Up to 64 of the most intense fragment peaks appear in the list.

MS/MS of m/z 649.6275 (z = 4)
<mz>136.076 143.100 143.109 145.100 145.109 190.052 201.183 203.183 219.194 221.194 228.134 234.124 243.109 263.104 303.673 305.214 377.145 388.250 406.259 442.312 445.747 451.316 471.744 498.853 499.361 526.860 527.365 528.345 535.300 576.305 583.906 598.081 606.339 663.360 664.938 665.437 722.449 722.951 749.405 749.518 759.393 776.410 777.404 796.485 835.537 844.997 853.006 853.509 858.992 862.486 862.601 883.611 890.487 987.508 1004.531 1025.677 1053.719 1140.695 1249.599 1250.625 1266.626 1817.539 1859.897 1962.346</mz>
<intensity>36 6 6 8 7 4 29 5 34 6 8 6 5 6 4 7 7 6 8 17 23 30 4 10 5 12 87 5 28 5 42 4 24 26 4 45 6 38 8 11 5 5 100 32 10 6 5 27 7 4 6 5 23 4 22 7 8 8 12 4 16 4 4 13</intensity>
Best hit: [+304.2054]-TEAGNLNFDYLGLK[+304.2054]K[+304.2054], probability 0.99
Modifications: an iTRAQ 8-plex tag on the N-terminus, an iTRAQ 8-plex tag on K14 and an iTRAQ 8-plex tag on K15
Share of listed intensity explained: 72%
Cleavages seen: 14 of 14
Measured neutral mass: 2594.481 Da
Peak assignments: 136.076 imm. Y, 228.134 internal NL, 243.109 internal AGN, 263.104 internal FD, 305.214 whole tag, 377.145 internal NFD, 406.259 b(1), 442.312 y(2)^2, 451.316 y(1), 498.853 y(3)^2, 499.361 y(3)^2 iso1, 527.365 y(4)^2, 535.300 b(2), 583.906 y(5)^2, 606.339 b(3), 663.360 b(4), 665.437 y(6)^2, 722.951 y(7)^2, 749.405 a(5), 759.393 b(5)-H2O, 777.404 b(5), 796.485 y(8)^2, 844.997 y(9)-NH3^2, 853.509 y(9)^2, 862.486 a(6), 883.611 y(2), 890.487 b(6), 987.508 b(7)-NH3, 1004.531 b(7), 1053.719 y(4), 1249.599 b(9)-NH3, 1266.626 b(9)

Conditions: Derived from Phaeodactylum tricornutum. Experimental condition: material: cells; fraction: fraction 1. The measurements were made on LTQ Orbitrap Velos.